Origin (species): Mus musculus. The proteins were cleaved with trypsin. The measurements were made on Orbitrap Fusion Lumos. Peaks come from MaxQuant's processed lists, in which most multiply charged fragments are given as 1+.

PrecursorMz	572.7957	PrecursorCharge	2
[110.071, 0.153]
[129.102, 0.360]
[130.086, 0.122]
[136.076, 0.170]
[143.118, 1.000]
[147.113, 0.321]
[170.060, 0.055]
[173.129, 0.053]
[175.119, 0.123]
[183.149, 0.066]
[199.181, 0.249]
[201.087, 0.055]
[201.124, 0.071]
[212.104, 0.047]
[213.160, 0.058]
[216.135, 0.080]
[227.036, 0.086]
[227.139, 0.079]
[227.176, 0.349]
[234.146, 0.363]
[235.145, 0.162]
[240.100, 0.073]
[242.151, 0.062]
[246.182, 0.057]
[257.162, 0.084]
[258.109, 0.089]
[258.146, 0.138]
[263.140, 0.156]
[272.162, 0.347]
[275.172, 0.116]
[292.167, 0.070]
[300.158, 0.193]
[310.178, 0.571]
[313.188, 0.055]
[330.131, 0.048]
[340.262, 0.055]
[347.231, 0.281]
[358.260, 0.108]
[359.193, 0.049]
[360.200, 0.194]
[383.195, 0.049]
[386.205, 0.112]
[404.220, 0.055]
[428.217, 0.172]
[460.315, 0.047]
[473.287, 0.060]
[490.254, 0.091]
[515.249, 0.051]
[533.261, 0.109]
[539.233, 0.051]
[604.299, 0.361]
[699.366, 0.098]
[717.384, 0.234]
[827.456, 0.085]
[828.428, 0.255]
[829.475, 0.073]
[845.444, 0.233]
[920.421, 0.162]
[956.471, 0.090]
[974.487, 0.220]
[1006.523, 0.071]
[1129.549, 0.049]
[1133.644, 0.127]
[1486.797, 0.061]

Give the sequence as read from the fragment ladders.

Precursor m/z 572.7957 at 2+ works out to 1143.577 Da neutral mass.

Take water plus a proton (19.018) as the start and read the y series from the C-terminus:
y1 147.113: +128.095 = K
y2 275.172: +128.059 = Q
y3 404.220: +129.048 = E
y4 533.261: +129.041 = E
y5 604.299: +71.038 = A
y6 717.384: +113.085 = L/I
y7 845.444: +128.060 = Q
y8 974.487: +129.043 = E
Last y ion to whole peptide (MH+): 170.10 = L/I with the terminal +57.02

Series: b; read from: N-terminus; start: a proton (1.007):
b2 300.158: +299.151 = maybe L/I + W; order not shown
b3 428.217: +128.059 = Q

It matches (cam)-LEQIAEEQK, which is 1143.577 Da by calculation. These steps cannot tell L from I.

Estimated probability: 90%
Assigned peaks: y1 at 147.113, y2 at 275.172, y3 at 404.220, y4 at 533.261, y5 at 604.299, y6 at 717.384, y6 2+ at 359.193, y7 at 845.444, y8 at 974.487, b2 at 300.158, b3 at 428.217, y1-H2O at 129.102, y1-NH3 at 130.086, y2-H2O at 257.162, y2-NH3 at 258.146, y3-H2O at 386.205, y4-H2O at 515.249, y8-H2O at 956.471, a1 at 143.118, a2 at 272.162, int(AE) at 201.087, int(EQ-H2O) at 240.100, int(QI) at 242.151, int(EQ) at 258.109, int(QIA) at 313.188, int(AEE) at 330.131